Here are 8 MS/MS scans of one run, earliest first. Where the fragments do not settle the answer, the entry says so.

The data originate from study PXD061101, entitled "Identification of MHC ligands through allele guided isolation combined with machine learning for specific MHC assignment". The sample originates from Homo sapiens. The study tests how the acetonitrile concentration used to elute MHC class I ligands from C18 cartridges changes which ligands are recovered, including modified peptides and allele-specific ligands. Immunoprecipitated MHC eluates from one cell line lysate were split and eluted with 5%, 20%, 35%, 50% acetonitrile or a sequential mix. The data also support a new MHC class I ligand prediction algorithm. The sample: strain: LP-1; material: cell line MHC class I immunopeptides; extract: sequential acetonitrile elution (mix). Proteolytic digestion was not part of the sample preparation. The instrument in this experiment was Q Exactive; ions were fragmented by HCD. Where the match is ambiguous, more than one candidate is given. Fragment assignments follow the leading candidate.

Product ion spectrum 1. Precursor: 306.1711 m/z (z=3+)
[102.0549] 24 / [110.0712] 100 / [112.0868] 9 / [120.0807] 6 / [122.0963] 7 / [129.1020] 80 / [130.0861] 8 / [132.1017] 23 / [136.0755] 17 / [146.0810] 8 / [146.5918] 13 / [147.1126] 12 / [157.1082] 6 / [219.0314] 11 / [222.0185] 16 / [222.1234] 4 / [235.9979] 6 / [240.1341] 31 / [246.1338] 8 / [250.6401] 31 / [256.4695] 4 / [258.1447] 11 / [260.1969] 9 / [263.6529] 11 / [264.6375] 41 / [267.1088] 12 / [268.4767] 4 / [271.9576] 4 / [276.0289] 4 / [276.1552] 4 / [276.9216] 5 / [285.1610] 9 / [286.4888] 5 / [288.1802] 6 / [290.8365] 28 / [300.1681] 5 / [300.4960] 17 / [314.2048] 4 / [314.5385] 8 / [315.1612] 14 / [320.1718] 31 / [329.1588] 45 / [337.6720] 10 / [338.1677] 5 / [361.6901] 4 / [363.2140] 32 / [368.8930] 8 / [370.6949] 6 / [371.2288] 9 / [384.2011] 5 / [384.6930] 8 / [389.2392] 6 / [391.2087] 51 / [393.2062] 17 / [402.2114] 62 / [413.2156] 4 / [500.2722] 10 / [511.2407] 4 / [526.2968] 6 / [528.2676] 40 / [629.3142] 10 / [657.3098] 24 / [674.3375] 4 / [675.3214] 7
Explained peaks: nothing assigned
Proposed peptide: none found
Precursor neutral mass: 915.491 Da

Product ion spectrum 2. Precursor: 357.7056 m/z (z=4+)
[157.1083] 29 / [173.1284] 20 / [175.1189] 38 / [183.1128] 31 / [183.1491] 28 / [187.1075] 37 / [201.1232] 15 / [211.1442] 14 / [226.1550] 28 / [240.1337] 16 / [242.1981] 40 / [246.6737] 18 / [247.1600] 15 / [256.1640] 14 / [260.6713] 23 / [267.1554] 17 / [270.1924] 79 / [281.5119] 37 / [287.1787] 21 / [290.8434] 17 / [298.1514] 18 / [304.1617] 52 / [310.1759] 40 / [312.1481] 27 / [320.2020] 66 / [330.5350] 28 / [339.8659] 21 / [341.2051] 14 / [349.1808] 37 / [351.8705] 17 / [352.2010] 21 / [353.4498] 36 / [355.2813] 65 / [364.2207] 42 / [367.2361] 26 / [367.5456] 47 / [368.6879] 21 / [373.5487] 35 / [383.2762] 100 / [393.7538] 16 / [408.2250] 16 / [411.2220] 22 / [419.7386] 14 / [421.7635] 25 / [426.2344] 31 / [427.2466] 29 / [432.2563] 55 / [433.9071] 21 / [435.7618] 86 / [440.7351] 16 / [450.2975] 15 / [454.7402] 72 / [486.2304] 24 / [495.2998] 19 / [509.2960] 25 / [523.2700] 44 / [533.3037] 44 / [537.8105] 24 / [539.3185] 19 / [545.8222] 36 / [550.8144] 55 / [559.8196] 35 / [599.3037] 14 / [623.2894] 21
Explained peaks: 310.1759 y_2 +YK; 411.2220 y_3 +T; 454.7402 y_7 2+; 523.2700 y_8 2+ +H; 349.1808 y_8 3+; 270.1924 b_2 +RL; 383.2762 b_3 +L; 260.6713 b_4 2+ +H; 367.2361 b_6 2+ +GR; 435.7618 b_7 2+ +H; 290.8434 b_7 3+; 509.2960 b_8 2+ +F; 339.8659 b_8 3+; 559.8196 b_9 2+ +T; 373.5487 b_9 3+; 427.2466 b_7-NH3 2+; 550.8144 b_9-H2O 2+; 242.1981 a_2; 355.2813 a_3; 353.4498 precursor-NH3 4+
Proposed peptide: RLLHGRHFTYK
Certainty: 99%
PTMs: none
Source protein: Suppressor of fused homolog (SUFU, Q9UMX1)
Protein positions: 388-398
Precursor neutral mass: 1426.793 Da

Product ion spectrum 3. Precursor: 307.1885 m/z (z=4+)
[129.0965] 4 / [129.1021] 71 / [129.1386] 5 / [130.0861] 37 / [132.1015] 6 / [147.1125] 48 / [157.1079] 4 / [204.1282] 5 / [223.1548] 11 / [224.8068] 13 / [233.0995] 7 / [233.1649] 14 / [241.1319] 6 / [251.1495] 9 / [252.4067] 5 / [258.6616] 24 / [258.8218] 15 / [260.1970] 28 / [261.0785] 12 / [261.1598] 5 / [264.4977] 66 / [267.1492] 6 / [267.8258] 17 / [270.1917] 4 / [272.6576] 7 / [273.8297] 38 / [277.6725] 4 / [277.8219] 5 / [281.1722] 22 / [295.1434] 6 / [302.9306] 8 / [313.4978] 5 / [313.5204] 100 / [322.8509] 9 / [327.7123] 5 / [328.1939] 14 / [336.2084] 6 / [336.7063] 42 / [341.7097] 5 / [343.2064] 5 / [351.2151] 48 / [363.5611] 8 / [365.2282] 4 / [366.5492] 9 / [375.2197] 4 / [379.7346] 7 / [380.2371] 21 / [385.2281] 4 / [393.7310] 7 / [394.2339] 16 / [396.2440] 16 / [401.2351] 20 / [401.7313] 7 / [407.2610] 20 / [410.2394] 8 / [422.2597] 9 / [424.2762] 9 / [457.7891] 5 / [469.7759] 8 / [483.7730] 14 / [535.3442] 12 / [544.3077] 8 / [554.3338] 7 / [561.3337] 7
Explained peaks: 147.1125 y_1 +K; 260.1970 y_2 +L; 407.2610 y_3 +F; 554.3338 y_4 +F; 277.6725 y_4 2+; 363.5611 y_8 3+; 251.1495 b_2 +HI; 204.1282 b_3 2+ +R; 544.3077 b_4 +H; 272.6576 b_4 2+; 336.7063 b_5 2+ +K; 224.8068 b_5 3+; 410.2394 b_6 2+ +F; 273.8297 b_6 3+; 483.7730 b_7 2+ +F; 322.8509 b_7 3+; 129.1021 y_1-H2O; 130.0861 y_1-NH3; 328.1939 b_5-NH3 2+; 401.2351 b_6-H2O 2+; 401.7313 b_6-NH3 2+; 223.1548 a_2; 302.9306 precursor-NH3 4+; 422.2597 int(RHK); 535.3442 int(IRHK)
Proposed peptide: HIRHKFFLK
Certainty: 99%
PTMs: none
Source protein: 5'-3' exoribonuclease 1 (XRN1, Q8IZH2)
Protein positions: 664-672
Precursor neutral mass: 1224.725 Da

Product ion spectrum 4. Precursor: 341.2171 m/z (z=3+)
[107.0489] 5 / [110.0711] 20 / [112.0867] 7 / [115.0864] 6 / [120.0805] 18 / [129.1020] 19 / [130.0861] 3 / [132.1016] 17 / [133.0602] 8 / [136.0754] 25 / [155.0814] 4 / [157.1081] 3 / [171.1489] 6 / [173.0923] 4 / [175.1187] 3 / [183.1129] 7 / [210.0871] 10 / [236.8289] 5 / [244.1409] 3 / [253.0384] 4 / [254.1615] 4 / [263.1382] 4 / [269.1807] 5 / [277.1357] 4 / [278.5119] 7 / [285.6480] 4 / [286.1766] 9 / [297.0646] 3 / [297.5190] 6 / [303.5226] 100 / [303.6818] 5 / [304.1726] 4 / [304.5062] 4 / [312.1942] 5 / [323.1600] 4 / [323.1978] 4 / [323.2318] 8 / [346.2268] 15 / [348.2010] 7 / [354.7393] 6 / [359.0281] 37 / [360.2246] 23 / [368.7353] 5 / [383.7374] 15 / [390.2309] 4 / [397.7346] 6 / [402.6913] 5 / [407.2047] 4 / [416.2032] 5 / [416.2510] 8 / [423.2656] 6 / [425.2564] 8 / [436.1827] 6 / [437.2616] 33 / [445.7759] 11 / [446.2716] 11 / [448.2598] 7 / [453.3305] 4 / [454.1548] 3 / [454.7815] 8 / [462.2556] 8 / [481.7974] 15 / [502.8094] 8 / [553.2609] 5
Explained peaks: 132.1016 y_1 +L; 286.1766 y_3 +PG; 254.1615 b_2 +RP; 312.1942 b_5 2+ +RRG; 368.7353 b_6 2+ +I; 445.7759 b_8 2+ +PG; 303.6818 b_5-NH3 2+; 360.2246 b_6-NH3 2+; 437.2616 b_8-NH3 2+; 112.0867 imm R-NH3
Proposed peptide: RPRRGIPGL
Certainty: 85%
Runners-up: none of these, probability 15%
PTMs: none
Source protein: Multifunctional protein CAD (CAD, P27708)
Protein positions: 1836-1844
Precursor neutral mass: 1020.629 Da

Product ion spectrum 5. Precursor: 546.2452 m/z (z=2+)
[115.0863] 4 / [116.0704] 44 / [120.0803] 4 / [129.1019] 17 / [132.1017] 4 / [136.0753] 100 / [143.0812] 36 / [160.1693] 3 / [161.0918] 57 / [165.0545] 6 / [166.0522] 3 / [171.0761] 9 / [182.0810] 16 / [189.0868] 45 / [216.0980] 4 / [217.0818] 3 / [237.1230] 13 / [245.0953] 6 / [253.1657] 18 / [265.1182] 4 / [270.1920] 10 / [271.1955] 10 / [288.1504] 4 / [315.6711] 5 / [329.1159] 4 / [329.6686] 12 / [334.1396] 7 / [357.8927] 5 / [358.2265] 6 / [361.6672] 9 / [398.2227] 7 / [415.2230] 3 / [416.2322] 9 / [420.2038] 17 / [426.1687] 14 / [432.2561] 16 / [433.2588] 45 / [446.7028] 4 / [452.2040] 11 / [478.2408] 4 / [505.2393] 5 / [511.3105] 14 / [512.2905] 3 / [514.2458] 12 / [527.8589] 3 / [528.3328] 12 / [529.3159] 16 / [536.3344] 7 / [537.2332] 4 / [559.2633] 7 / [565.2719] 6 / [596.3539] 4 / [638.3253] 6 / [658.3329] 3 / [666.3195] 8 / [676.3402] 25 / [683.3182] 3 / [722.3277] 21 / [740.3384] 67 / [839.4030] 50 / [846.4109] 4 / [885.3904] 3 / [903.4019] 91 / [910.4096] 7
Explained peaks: 182.0810 y_1 +Y; 329.1159 y_2 +M(+15.99); 426.1687 y_3 +P; 683.3182 y_5 +RT; 740.3384 y_6 +G; 903.4019 y_7 +Y; 452.2040 y_7 2+; 189.0868 b_2 +ST; 565.2719 b_5 +YGR; 666.3195 b_6 +T; 910.4096 b_8 +PM(+15.99); 265.1182 y_2-CH4SO; 676.3402 y_6-CH4SO; 722.3277 y_6-H2O; 361.6672 y_6-H2O 2+; 839.4030 y_7-CH4SO; 885.3904 y_7-H2O; 420.2038 y_7-CH4SO 2+; 171.0761 b_2-H2O; 334.1396 b_3-H2O; 846.4109 b_8-CH4SO; 446.7028 b_8-H2O 2+; 161.0918 a_2; 638.3253 a_6; 514.2458 precursor-CH4SO 2+; 537.2332 precursor-H2O 2+; 245.0953 int(PM(+15.99)); 478.2408 int(TYGR); 136.0753 imm Y
Proposed peptide: STYGRTPM(+15.99)Y
Certainty: 99%
PTMs: oxidation on M8
Source protein: Transcription elongation factor SPT5 (SUPT5H, O00267)
Protein positions: 763-771
Precursor neutral mass: 1090.476 Da

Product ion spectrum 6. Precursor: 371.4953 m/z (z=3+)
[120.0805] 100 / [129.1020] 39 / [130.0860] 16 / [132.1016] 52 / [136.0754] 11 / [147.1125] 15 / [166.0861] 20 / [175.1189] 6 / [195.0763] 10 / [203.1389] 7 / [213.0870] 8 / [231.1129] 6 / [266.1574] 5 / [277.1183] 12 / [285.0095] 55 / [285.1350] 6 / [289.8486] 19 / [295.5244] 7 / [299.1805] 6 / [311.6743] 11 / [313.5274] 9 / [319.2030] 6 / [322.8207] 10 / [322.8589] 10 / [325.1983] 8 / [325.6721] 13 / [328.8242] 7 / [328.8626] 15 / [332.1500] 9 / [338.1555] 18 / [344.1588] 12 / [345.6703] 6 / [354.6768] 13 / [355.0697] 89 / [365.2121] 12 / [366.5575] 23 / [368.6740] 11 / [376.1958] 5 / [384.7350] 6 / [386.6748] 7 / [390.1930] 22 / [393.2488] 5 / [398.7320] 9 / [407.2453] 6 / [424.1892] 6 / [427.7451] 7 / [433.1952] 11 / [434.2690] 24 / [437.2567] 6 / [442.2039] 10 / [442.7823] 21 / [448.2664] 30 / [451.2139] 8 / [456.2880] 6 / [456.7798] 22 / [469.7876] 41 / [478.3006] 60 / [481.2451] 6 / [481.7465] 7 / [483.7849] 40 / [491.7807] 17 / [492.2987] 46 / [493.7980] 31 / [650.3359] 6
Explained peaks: 166.0861 y_1 +F; 277.1183 y_2-H2O; 345.6703 y_5-NH3 2+; 332.1500 b_5-H2O 2+; 120.0805 imm F
Proposed peptide: EEM(+15.99)KFHEF
Certainty: 60%
Runners-up: none of these, probability 40%
Precursor neutral mass: 1111.464 Da

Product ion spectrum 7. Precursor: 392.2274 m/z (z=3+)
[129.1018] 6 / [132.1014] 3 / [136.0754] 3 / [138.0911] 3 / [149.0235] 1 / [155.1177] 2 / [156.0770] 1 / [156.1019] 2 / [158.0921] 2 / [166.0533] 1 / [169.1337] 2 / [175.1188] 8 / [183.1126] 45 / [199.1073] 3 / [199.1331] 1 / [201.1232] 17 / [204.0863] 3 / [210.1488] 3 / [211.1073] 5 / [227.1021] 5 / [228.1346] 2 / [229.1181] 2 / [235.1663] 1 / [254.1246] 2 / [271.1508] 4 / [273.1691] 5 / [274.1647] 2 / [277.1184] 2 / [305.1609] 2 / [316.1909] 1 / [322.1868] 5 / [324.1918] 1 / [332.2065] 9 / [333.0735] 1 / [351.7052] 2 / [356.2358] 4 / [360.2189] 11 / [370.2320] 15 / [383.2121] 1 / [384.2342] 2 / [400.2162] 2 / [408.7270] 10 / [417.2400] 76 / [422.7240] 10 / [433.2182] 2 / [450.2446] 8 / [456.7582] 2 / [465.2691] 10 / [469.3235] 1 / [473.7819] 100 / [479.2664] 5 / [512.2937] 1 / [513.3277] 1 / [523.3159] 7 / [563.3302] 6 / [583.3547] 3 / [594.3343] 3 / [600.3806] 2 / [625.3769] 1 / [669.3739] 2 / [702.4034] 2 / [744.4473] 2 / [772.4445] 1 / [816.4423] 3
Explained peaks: 175.1188 y_1 +R; 322.1868 y_2 +F; 450.2446 y_3 +Q; 563.3302 y_4 +I; 360.2189 y_5 2+ +R; 417.2400 y_6 2+ +N; 473.7819 y_7 2+ +L; 316.1909 y_7 3+; 523.3159 y_8 2+ +V; 229.1181 b_2 +EV; 158.0921 y_1-NH3; 305.1609 y_2-NH3; 433.2182 y_3-NH3; 702.4034 y_5-NH3; 351.7052 y_5-NH3 2+; 816.4423 y_6-NH3; 408.7270 y_6-NH3 2+; 465.2691 y_7-NH3 2+; 211.1073 b_2-H2O; 324.1918 b_3-H2O; 594.3343 b_5-H2O; 201.1232 a_2; 228.1346 int(LN); 271.1508 int(NR); 384.2342 int(LNR); 512.2937 int(NRIQ)
Proposed peptide: EVLNRIQFR
Certainty: 99%
PTMs: none
Source protein: Exportin-6 (XPO6, Q96QU8)
Protein positions: 456-464
Precursor neutral mass: 1173.660 Da

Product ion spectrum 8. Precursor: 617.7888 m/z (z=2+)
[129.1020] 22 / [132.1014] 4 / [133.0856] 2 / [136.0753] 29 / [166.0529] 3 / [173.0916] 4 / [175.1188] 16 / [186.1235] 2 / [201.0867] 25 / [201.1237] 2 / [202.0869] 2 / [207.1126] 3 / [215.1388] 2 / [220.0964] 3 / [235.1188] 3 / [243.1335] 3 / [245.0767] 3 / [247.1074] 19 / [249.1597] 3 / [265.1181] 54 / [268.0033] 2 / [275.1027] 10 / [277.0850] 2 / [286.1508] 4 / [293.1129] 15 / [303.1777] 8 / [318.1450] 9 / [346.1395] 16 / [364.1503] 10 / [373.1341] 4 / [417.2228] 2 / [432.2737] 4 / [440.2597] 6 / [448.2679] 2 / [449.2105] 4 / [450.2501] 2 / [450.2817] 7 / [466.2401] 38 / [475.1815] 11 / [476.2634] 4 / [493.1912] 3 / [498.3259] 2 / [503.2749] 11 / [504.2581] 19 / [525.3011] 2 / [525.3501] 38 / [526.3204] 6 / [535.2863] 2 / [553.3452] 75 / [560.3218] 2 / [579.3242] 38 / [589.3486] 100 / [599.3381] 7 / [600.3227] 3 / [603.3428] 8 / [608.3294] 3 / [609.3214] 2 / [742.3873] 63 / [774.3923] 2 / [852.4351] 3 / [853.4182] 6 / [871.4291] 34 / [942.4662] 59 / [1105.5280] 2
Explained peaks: 175.1188 y_1 +R; 303.1777 y_2 +Q; 466.2401 y_3 +Y; 579.3242 y_4 +I; 742.3873 y_5 +Y; 871.4291 y_6 +E; 942.4662 y_7 +A; 1105.5280 y_8 +Y; 293.1129 b_2 +EY; 364.1503 b_3 +A; 493.1912 b_4 +E; 286.1508 y_2-NH3; 449.2105 y_3-NH3; 853.4182 y_6-H2O; 275.1027 b_2-H2O; 346.1395 b_3-H2O; 475.1815 b_4-H2O; 265.1181 a_2; 173.0916 int(AE-CO); 201.0867 int(AE); 136.0753 imm Y
Proposed peptide: EYAEYIYQR
Certainty: 99%
PTMs: none
Source protein: Polypeptide N-acetylgalactosaminyltransferase 10 (GALNT10, Q86SR1)
Protein positions: 400-408
Precursor neutral mass: 1233.563 Da